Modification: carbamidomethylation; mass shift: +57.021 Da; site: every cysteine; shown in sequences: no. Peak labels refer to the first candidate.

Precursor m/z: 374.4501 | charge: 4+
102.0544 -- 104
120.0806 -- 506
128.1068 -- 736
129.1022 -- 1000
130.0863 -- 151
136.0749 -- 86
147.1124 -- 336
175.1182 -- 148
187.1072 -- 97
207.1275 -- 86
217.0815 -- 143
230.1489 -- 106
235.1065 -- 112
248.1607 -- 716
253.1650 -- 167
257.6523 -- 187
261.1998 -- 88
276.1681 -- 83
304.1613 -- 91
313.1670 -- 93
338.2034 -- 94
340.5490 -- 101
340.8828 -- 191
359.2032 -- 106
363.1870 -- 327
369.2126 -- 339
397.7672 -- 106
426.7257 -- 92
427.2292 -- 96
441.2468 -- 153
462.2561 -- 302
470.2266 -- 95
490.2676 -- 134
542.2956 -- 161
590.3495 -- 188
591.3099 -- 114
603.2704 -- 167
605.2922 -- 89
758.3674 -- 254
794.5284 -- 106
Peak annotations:
y1-H2O 129.1022
a1 128.1068
y2 248.1607
Imm-F 120.0806
y6²⁺ 369.2126
y1 147.1124
y3 363.1870
y4 462.2561
b6 758.3674
y5 590.3495
b4 542.2956
b3 441.2468
y1-NH3 130.0863
int TD 217.0815
int DFKV 490.2676
y2-H2O 230.1489
Imm-E 102.0544
y7²⁺ M+1 427.2292
b5-H2O²⁺ 313.1670
y7²⁺ 426.7257
int FK 276.1681
ID: [+42.0106]-IRETTDFKVDTK - secure
PTMs: acetylation on the N-terminus | Molecular formula: C65H107N17O23 | Calculated monoisotopic mass: 1493.7726 Da | Error: -0.9 ppm | Protein match: Filamin-B (FLNB, O75369) | Residues: 469-480 | Observed mass: 1493.771 Da | Stretches of unproven order: I1-E3

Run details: The sample under study is from Homo sapiens. Protein cleavage by trypsin. Method used for fragmentation: HCD.